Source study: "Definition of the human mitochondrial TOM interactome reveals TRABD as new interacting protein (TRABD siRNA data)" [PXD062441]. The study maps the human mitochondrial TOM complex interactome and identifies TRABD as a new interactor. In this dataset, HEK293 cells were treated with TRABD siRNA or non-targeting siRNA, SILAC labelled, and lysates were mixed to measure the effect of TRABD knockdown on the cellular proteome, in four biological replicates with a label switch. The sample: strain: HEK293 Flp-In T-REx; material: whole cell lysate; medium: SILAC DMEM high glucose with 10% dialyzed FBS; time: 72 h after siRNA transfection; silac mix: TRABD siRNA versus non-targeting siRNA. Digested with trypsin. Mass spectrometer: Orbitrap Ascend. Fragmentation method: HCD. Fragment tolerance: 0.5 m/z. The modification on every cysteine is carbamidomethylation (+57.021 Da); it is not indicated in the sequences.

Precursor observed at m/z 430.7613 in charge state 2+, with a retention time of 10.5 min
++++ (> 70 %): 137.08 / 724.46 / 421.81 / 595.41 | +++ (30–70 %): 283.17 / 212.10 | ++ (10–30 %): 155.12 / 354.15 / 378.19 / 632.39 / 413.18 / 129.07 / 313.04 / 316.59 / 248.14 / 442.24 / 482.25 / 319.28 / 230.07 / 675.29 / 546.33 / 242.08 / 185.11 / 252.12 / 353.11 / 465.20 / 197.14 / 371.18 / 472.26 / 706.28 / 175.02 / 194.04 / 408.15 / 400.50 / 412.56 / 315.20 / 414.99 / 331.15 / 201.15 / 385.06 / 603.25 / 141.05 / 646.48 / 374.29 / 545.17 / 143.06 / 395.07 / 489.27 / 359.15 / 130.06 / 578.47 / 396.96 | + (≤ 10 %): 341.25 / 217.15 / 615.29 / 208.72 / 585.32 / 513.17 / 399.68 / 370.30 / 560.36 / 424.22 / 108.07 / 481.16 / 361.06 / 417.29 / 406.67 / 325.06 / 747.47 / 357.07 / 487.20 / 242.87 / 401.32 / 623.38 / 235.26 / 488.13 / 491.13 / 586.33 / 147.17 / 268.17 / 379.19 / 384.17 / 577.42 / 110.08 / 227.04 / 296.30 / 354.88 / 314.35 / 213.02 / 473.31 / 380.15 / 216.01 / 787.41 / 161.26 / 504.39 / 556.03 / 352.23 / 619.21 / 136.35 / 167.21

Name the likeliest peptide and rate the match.
#1 K[Label:13C(6)15N(2)]ELQAAGK[Label:13C(6)15N(2)] 99%

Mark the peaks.
y1-H2O (137.08), y7 (724.46), precursor-H2O++ (421.81), y6 (595.41), y3 (283.17), y2 (212.10), y1 (155.12), y4 (354.15), b2-H2O (248.14), y5 (482.25), y5-NH3 (465.20), b4-H2O (489.27), b5-H2O (560.36), b3 (379.19), y6-H2O (577.42)

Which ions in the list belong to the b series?
b3.

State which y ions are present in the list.
y1, y2, y3, y4, y5, y6 and y7.